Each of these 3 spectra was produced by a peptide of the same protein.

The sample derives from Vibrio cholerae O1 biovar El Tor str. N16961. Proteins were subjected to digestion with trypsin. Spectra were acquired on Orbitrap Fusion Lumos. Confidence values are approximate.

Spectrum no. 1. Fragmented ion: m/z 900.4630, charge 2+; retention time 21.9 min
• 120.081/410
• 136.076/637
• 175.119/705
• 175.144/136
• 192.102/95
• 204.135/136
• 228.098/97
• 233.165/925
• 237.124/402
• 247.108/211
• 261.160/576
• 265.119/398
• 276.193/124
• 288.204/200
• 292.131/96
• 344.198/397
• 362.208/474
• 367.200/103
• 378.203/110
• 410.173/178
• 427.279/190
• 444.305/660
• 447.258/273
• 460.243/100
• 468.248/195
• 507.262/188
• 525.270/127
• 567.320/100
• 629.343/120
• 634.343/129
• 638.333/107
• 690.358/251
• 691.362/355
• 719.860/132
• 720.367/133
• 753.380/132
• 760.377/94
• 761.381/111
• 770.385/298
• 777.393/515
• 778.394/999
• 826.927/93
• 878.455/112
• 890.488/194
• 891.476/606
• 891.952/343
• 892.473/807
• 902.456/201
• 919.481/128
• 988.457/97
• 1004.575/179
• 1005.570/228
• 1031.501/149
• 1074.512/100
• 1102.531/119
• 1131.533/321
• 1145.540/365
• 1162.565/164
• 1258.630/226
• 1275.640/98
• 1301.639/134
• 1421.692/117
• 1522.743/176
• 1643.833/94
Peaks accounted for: 120.081 is immonium F; 136.076 is immonium Y; 175.119 is y1; 233.165 is a2; 261.160 is b2; 344.198 is b3-H2O; 362.208 is b3; 378.203 is internal ITY; 427.279 is y3-NH3; 444.305 is y3; 460.243 is y7++; 507.262 is b4-H2O; 525.270 is b4; 629.343 is y5-NH3; 638.333 is y10++; 719.860 is y11++; 720.367 is y11++ M+1; 761.381 is y12-H2O++; 770.385 is y12++; 826.927 is y13++; 891.952 is p-NH3++; 902.456 is y7-NH3; 919.481 is y7; 1031.501 is y8-NH3; 1145.540 is y9-NH3; 1162.565 is y9; 1258.630 is y10-NH3; 1275.640 is y10; 1421.692 is y11-NH3; 1522.743 is y12-NH3
Best candidate: FITYLNEC(cam)LSDIRR [99%]
Likely co-fragmented peptide: YTYAGIGGTYGEVTYGK/2 at m/z 900.43, with 204.135 is y2; 265.119 is b2; 367.200 is y3; 468.248 is y4; 753.380 is y7; 1074.512 is y10; 1131.533 is y11; 1301.639 is y13

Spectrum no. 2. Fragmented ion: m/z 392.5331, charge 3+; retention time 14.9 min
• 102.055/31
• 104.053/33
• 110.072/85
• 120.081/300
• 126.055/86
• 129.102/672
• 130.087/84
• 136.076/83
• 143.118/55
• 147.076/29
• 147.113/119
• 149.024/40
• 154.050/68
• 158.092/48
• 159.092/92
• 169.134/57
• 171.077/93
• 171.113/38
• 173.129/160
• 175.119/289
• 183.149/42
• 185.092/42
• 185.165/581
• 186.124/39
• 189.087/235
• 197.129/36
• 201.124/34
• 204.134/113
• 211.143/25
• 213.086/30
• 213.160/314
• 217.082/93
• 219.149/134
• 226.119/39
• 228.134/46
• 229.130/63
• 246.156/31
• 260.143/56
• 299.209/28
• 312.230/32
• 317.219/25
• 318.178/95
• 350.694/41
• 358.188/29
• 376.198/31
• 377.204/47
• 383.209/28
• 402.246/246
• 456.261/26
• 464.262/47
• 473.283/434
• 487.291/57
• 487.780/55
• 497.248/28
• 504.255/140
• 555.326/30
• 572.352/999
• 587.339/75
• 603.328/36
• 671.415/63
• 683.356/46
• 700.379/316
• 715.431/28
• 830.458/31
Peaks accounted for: 102.055 is immonium E; 104.053 is immonium M; 129.102 is y1-H2O; 130.087 is y1-NH3; 147.113 is y1; 159.092 is immonium W; 186.124 is y2-H2O; 189.087 is a2; 204.134 is y2; 217.082 is b2; 318.178 is y3; 350.694 is y6++; 504.255 is y4; 603.328 is y5; 683.356 is y6-NH3; 700.379 is y6
Best candidate: SEMKPVWNGK [99%]

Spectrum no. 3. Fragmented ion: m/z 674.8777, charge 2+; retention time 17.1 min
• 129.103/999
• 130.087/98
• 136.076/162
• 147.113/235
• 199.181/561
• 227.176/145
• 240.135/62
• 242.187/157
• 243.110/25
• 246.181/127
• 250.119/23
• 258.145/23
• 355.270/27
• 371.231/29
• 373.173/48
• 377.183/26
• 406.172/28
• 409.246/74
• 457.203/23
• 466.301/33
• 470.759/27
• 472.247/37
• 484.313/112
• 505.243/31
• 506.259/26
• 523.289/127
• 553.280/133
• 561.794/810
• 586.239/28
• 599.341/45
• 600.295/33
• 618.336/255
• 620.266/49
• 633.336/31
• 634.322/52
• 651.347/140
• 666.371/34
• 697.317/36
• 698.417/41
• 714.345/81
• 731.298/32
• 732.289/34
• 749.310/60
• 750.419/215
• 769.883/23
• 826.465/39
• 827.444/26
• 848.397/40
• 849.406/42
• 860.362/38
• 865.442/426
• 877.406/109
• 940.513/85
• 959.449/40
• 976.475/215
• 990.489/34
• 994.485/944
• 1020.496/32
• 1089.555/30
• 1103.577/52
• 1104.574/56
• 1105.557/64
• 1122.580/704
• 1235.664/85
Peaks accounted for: 129.103 is y1-H2O; 130.087 is y1-NH3; 136.076 is immonium Y; 147.113 is y1; 199.181 is a2; 227.176 is b2; 240.135 is internal KE-H2O; 242.187 is internal LK; 243.110 is internal QN; 246.181 is y2; 258.145 is internal KE; 355.270 is b3; 371.231 is internal LKE; 373.173 is internal KED; 377.183 is internal NYV; 406.172 is internal QNY; 409.246 is y3; 457.203 is internal DVQN; 466.301 is b4-H2O; 470.759 is b8++; 484.313 is b4; 505.243 is internal VQNY; 506.259 is y4-NH3; 523.289 is y4; 553.280 is y9-NH3++; 561.794 is y9++; 599.341 is b5; 618.336 is y10++; 634.322 is y5-NH3; 651.347 is y5; 666.371 is p-NH3++; 750.419 is y6; 826.465 is b7; 865.442 is y7; 940.513 is b8; 976.475 is y8-H2O; 994.485 is y8; 1103.577 is b9; 1104.574 is y9-H2O; 1105.557 is y9-NH3; 1122.580 is y9; 1235.664 is y10
Best candidate: ILKEDVQNYVK [99%]

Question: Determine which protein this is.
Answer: Acetyltransferase component of pyruvate dehydrogenase complex (VC_2413, Q9KPF5).

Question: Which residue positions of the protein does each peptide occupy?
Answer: ILKEDVQNYVK (356-366), SEMKPVWNGK (583-592), FITYLNECLSDIRR (619-632).

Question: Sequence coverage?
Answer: The sequence coverage is 35 of 635 residues, equal to 6%.